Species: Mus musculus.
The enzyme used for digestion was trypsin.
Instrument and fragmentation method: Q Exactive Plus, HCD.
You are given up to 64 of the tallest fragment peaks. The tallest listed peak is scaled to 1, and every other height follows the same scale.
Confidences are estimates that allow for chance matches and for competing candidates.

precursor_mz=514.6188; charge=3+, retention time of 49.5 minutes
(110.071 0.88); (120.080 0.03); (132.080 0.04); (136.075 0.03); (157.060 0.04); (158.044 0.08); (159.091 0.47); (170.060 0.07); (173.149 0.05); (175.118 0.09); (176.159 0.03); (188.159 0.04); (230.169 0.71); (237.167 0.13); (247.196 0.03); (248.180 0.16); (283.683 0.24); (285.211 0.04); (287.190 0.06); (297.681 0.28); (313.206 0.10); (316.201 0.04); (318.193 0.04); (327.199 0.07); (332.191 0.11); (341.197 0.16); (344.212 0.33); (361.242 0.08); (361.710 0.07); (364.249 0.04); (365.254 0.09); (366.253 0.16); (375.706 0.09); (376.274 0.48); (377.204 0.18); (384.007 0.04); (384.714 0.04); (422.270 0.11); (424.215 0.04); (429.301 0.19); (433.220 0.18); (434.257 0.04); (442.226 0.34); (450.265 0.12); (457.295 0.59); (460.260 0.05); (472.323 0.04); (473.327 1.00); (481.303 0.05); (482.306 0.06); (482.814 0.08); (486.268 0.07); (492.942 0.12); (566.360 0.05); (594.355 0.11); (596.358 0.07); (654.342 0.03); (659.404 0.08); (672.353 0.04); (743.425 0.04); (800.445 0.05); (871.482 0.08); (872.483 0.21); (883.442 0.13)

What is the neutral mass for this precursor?
From (m/z − 1.00728) × 3 we get 1540.835 Da.

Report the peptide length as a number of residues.
Number of residues: 9.

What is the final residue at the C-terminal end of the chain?
K = lysine.

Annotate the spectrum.
110.07 -> imm H | 159.09 -> imm W | 230.17 -> whole tag | 237.17 -> y2++ | 297.68 -> b3++ | 332.19 -> b4-H2O++ | 341.20 -> b4++ | 344.21 -> b1+ | 375.71 -> b5-H2O++ | 376.27 -> y1+ | 384.71 -> b5++ | 429.30 -> a2+ | 433.22 -> b6-H2O++ | 442.23 -> b6++ | 457.30 -> b2+ | 473.33 -> y2+ | 566.36 -> a3+ | 594.36 -> b3+ | 659.40 -> y3+ | 883.44 -> b6+

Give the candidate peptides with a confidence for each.
(tmt)-NIHSSDWPK(tmt)
Confidence: 99%